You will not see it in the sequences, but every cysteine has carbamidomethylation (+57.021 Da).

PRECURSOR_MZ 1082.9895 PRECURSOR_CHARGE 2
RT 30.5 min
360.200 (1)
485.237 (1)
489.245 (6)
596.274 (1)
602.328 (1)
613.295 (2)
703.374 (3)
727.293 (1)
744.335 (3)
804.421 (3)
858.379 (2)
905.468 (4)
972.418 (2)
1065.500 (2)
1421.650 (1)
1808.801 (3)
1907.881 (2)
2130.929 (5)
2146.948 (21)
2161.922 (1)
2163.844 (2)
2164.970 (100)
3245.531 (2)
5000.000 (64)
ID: QEVQQMNNQCTTTIENAR (0.99)
Elemental formula: C84H141N29O34S2; Explained intensity: 59%; Neutral mass: 2163.964 Da; Stretches of unproven order: Q1-E2, N16-R18
Fragment annotation:
360.200 (1) "y3"
485.237 (1) "b4"
489.245 (6) "y4"
596.274 (1) "b5-NH3"
602.328 (1) "y5"
613.295 (2) "b5"
703.374 (3) "y6"
727.293 (1) "?"
744.335 (3) "b6"
804.421 (3) "y7"
858.379 (2) "b7"
905.468 (4) "y8"
972.418 (2) "b8"
1065.500 (2) "y9"
1421.650 (1) "y12"
1808.801 (3) "y15"
1907.881 (2) "y16"
2130.929 (5) "?"
2146.948 (21) "?"
2161.922 (1) "?"
2163.844 (2) "?"
2164.970 (100) "p"
3245.531 (2) "?"
5000.000 (64) "?"

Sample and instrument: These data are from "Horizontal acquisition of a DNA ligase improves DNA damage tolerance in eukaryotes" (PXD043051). Biological source: Adineta vaga. enzyme=trypsin. Acquired on timsTOF Pro.